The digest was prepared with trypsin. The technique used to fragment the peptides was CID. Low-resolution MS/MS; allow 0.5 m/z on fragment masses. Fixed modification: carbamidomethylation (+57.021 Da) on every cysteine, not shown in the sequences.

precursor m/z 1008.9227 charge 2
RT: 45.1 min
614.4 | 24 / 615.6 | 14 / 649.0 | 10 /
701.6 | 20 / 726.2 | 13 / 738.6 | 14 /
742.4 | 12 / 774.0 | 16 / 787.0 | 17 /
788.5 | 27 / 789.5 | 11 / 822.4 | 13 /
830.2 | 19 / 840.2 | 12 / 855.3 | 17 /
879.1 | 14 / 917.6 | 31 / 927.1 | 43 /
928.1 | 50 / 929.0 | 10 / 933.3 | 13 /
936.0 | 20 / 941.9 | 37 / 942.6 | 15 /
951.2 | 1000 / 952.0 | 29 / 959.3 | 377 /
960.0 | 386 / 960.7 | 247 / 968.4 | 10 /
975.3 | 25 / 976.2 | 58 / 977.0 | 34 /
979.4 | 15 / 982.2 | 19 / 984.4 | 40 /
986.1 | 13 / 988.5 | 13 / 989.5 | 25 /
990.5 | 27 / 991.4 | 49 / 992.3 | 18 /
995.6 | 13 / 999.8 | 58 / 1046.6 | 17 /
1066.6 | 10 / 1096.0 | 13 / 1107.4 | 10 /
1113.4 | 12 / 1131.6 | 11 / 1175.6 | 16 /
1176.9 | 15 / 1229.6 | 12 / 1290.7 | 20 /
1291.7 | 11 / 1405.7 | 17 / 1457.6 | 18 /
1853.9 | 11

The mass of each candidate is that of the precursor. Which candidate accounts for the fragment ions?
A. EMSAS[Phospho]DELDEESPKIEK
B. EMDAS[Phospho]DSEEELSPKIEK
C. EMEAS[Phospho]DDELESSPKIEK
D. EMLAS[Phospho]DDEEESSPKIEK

Option D: EMLAS[Phospho]DDEEESSPKIEK. Matched b and y ions stand at 6 for A, 4 for B, 7 for C and 13 for D.

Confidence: 0.99
Peaks accounted for: 960.0 [parent-H3PO4 2+] | 917.6 [y8] | 788.5 [y7] | 614.4 [y5] | 1290.7 [y11] | 1131.6 [b10-H3PO4] | 789.5 [y7 isotope] | 1291.7 [y11 isotope]